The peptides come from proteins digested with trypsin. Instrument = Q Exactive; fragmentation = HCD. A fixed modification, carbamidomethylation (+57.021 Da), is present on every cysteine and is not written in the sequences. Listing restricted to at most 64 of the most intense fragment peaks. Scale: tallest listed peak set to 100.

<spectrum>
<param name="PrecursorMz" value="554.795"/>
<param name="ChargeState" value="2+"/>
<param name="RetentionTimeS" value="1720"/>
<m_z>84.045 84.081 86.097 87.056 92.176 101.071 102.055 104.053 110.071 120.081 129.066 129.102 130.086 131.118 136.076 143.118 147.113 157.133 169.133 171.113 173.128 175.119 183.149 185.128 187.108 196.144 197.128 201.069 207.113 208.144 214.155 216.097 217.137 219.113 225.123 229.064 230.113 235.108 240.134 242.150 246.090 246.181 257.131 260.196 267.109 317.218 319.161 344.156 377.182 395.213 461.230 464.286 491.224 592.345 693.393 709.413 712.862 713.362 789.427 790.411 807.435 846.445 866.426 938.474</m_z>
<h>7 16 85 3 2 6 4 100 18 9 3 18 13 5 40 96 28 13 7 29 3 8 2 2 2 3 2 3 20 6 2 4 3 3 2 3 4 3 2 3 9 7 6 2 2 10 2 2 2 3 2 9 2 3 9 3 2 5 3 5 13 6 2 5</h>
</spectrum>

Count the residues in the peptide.
10 residues in total.

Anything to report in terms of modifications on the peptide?
None to report.

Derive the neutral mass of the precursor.
Taking the proton mass 1.00728 off the m/z and then multiplying by 2 gives 1107.575 Da.

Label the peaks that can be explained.
imm(Q-NH3): 84.045
imm(K-NH3): 84.081
imm(L/I): 86.097
imm(N): 87.056
imm(Q): 101.071
imm(M): 104.053
imm(F): 120.081
y1-H2O: 129.102
y1-NH3: 130.086
a2: 143.118
y1: 147.113
b2: 171.113
int. NT: 216.097
int. FA: 219.113
int. TQ: 230.113
int. MN: 246.090
y2: 246.181
y3: 317.218
int. NTQ: 344.156
int. TQF: 377.182
y7-H2O^2: 395.213
y8-NH3^2: 461.230
y4: 464.286
int. NTQF: 491.224
y5: 592.345
y6: 693.393
y7-H2O: 789.427
y7-NH3: 790.411
y7: 807.435
y8: 938.474

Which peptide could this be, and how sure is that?
GLMNTQFAVK
Estimated probability: 99%

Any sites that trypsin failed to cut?
None.

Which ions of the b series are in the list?
b2.

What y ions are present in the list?
y1, y2, y3, y4, y5, y6, y7 and y8.